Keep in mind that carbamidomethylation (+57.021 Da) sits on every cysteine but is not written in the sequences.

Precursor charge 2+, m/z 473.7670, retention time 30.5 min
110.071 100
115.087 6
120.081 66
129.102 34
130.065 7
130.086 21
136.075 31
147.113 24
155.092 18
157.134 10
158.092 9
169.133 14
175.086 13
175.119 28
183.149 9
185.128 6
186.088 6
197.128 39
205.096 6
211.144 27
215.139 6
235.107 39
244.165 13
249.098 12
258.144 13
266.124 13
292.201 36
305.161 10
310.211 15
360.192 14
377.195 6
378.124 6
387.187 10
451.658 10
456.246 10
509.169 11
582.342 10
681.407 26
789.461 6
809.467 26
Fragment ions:
- imm. H, 110.071
- imm. F, 120.081
- y1, 175.119
- y6, 809.467
- y5, 681.407
- b2, 266.124
- b2-NH3, 249.098
- y2-NH3, 305.161
- y4, 582.342
- y1-NH3, 158.092
Putative IDs:
1) HQVLFFR (almost certain, 99%)
Chemical formula: C46H67N13O9 | Precursor error: +1.0 ppm | Matched intensity: 39% | Bond coverage: 4 of 6 | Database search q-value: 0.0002 | Order not shown by the fragments: L4-F6

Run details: The proteins underwent trypsin digestion. Spectra were acquired by HCD fragmentation; the instrument was Q Exactive.